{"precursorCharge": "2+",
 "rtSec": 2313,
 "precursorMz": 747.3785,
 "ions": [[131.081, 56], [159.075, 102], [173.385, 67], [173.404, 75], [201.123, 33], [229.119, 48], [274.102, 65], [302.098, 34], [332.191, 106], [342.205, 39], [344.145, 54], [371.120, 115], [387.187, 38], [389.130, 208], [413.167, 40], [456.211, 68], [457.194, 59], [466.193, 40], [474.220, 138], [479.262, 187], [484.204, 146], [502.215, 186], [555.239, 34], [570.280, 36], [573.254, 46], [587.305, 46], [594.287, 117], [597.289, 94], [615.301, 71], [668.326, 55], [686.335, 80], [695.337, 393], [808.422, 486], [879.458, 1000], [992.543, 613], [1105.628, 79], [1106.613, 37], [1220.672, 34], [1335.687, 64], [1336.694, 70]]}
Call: SADDLLAITN[Deamidated]FGQK (confident, 99%)
Precursor error: +1.0 ppm
Intensity explained: 89%
Bond coverage: 10 of 13
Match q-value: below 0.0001
Source protein: DNA-directed RNA polymerase subunit alpha (rpoA, A0A0D8FWV2)
Location: 279-292
Precursor neutral mass: 1492.742 Da
Order not fixed by the main ion series: S1-A2, G12-K14
Ion assignments: 131.08 is a2, 159.08 is b2, 201.12 is DL-CO internal, 229.12 is DL internal, 274.10 is b3, 302.10 is ADD internal, 332.19 is y3, 342.21 is DLL internal, 344.15 is DDL internal, 371.12 is b4-H2O, 389.13 is b4, 474.22 is a5, 479.26 is y4, 484.20 is b5-H2O, 502.22 is b5, 587.31 is a6, 594.29 is y5, 597.29 is b6-H2O, 615.30 is b6, 668.33 is b7-H2O, 686.34 is b7, 695.34 is y6, 808.42 is y7, 879.46 is y8, 992.54 is y9, 1105.63 is y10, 1335.69 is y12, 1336.69 is y12 13C

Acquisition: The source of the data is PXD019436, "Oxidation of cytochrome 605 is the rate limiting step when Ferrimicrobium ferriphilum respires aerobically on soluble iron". The sample is from Ferrimicrobium acidiphilum DSM 19497. Sample details: run type: fraction series; strain: DSM 19497; material: cells; fraction: basic reverse phase fraction 09. Enzyme: trypsin. The spectra come from Orbitrap Fusion, and fragmentation was by HCD.